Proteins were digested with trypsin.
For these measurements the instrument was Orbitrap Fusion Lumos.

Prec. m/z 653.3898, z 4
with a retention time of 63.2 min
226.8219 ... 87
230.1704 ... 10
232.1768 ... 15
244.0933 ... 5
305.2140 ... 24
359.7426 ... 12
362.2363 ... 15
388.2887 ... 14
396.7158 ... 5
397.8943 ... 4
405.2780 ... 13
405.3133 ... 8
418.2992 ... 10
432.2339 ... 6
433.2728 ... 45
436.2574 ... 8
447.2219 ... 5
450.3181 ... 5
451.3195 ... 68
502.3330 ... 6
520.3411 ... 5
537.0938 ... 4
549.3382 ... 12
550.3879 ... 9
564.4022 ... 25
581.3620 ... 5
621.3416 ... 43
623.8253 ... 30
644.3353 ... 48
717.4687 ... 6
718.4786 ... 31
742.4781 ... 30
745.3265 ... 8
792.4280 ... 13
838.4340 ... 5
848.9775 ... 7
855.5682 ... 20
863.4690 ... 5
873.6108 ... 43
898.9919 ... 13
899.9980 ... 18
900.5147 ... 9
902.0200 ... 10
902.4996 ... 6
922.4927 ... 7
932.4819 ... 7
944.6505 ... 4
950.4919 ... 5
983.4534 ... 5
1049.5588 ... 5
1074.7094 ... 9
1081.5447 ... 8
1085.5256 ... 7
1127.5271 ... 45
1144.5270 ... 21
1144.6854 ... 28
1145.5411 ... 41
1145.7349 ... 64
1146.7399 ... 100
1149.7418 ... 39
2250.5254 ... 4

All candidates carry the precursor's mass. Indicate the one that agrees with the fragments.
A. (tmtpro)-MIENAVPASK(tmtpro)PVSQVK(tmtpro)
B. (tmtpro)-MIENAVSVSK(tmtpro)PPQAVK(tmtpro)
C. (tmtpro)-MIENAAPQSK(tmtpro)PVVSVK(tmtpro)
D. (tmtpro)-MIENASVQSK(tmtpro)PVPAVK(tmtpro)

Answer: D
Matched b and y ions stand at 6 for A, 7 for B, 6 for C and 12 for D.

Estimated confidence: 0.99
Ion assignments:
mz,ion
451.32,y1
550.39,y2
718.48,y4
359.74,y4^2
717.47,y8^2
436.26,b1
549.34,b2
792.43,b4
863.47,b5
950.49,b6
1049.56,b7
848.98,b10^2
932.48,b6-H2O
922.49,a6
305.21,tag ion